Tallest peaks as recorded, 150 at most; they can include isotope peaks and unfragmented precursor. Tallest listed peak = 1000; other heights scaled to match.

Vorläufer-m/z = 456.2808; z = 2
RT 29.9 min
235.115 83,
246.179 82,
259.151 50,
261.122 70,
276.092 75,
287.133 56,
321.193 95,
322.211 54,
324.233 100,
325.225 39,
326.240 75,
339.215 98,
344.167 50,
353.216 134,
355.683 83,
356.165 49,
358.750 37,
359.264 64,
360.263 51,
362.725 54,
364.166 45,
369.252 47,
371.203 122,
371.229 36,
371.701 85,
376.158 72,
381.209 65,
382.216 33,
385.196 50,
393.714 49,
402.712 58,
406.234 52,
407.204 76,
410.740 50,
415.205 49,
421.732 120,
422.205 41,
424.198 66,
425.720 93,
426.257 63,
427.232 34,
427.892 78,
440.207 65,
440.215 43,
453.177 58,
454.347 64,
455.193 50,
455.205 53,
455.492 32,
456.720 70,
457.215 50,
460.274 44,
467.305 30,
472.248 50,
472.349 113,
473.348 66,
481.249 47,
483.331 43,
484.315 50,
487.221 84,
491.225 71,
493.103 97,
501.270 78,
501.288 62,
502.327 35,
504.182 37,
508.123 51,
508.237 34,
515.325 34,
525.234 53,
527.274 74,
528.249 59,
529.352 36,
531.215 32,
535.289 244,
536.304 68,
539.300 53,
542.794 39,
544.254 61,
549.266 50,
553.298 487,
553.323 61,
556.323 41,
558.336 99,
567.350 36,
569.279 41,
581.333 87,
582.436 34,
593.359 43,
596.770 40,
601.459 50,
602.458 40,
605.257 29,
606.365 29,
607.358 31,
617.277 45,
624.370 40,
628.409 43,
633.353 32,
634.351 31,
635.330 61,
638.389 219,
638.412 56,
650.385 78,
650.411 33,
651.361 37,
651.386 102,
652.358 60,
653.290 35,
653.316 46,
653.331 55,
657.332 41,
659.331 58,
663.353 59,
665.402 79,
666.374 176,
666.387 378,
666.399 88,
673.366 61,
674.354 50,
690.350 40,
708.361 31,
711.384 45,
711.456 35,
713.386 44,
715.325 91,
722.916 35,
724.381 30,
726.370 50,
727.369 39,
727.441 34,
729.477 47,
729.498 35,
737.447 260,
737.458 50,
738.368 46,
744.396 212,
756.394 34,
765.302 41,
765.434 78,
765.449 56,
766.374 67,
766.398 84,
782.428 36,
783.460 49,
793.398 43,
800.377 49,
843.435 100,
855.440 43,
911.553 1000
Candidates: {"(-17.03)-QAEKLIVK": "fairly high"}
Modifications: cyclisation to pyroglutamate on the N-terminus
Theoretical neutral mass: 910.5488 Da
Intensity explained: 26%
Bonds covered: 5 of 7
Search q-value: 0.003
Protein: T9SS C-terminal target domain-containing protein (D1632_13800, A0A3M7L7E8)
Species: Chryseobacterium nematophagum
Observed mass: 910.547 Da
Order not shown by the fragments: Q1-A2, E3-K4
Matched peaks: y_2 = 246.179, y_3 = 359.264, b_4-H2O = 422.205, b_4 = 440.215, y_4 = 472.349, b_5-H2O = 535.289, b_5 = 553.298, a_6 = 638.389, b_6 = 666.387, y_6 = 729.477, a_7 = 737.458, b_7 = 765.449, precursor = 911.553

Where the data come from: The biological material was derived from Chryseobacterium nematophagum. Recorded for this sample: material: culture supernatant (secreted proteins); genotype: wild type; time: overnight culture; extract: TCA precipitation. Proteins were subjected to digestion with trypsin. Instrument: timsTOF HT.